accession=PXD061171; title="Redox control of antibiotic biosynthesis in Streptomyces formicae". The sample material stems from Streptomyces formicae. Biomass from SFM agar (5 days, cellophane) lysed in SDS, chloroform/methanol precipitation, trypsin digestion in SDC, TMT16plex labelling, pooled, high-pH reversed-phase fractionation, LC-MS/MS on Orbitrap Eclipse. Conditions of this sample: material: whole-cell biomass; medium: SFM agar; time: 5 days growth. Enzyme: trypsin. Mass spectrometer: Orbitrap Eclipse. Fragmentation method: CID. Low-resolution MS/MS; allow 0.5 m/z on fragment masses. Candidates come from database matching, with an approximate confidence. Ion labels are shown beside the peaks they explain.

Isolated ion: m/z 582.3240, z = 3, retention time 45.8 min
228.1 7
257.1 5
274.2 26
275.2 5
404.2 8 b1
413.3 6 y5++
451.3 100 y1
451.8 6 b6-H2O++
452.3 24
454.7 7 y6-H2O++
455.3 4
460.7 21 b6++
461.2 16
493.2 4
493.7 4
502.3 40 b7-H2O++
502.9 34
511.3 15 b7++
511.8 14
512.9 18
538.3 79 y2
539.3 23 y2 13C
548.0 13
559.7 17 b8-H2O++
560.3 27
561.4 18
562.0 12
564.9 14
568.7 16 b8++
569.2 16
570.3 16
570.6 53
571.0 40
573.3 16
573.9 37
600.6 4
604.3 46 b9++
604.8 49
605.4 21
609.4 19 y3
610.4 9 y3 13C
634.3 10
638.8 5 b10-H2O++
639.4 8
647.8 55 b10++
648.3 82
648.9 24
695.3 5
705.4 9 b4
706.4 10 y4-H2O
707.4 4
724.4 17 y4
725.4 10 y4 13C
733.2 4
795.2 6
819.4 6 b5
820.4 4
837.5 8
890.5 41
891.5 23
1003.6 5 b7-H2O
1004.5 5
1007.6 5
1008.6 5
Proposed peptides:
1. (tmtpro)-VTAENTTDASK(tmtpro) | 99%
Mass error: +0.1 ppm
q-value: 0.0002
Source protein: Lipoprotein (KY5_4182c, A0A291QBM2)
Protein positions: 87-97
Precursor neutral mass: 1743.950 Da